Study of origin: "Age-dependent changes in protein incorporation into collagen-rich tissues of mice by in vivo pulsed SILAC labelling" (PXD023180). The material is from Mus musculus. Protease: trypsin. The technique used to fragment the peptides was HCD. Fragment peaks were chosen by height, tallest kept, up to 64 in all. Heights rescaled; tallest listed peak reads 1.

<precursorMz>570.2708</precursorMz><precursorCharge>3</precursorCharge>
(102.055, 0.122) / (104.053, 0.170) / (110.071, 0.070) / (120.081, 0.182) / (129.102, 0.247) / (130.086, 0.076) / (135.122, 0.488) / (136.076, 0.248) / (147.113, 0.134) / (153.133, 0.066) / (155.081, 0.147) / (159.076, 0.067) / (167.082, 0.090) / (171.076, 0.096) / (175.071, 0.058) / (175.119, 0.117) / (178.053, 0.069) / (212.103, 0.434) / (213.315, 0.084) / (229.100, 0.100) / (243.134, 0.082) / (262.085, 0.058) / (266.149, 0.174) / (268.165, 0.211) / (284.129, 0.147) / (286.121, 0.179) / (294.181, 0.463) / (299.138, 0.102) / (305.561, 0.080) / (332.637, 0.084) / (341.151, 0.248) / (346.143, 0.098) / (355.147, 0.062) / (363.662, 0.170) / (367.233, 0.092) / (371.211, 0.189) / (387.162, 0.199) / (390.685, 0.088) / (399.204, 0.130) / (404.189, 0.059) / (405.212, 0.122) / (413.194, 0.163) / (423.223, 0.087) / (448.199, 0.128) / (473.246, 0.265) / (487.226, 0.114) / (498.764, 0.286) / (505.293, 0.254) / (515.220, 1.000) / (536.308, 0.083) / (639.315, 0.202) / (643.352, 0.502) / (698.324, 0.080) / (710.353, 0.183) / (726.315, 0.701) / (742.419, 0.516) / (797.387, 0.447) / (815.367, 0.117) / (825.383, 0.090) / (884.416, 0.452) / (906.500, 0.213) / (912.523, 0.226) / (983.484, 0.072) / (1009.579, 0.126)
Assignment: DRDQPNVSSACLEFK - 99%
Calculated mass: 1707.7886 Da
Bonds covered: 11 of 14
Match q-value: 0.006
From protein: Cartilage intermediate layer protein 1 (Cilp, Q66K08)
Protein positions: 995-1009
Protein's organism: Mus musculus
Marked peaks: 515.220 b4, 726.315 b6, 294.181 y2, 884.416 y8, 797.387 y7, 212.103 int PN, 341.151 int DQP, 129.102 y1-H2O, 639.315 y5, 387.162 b3, 710.353 y6, 120.081 imm F, 363.662 b6²⁺, 413.194 b7²⁺, 147.113 y1, 448.199 b8-NH3²⁺, 102.055 imm E, 405.212 y3-H2O, 487.226 a4, 346.143 int CLE, 825.383 b7, 390.685 y7-NH3²⁺, 423.223 y3, 536.308 y4, 243.134 int LE, 698.324 a6, 130.086 y1-NH3, 983.484 y9, 159.076 int SA, 355.147 b6-NH3²⁺, 404.189 b7-H2O²⁺, 262.085 int SAC, 175.071 int SS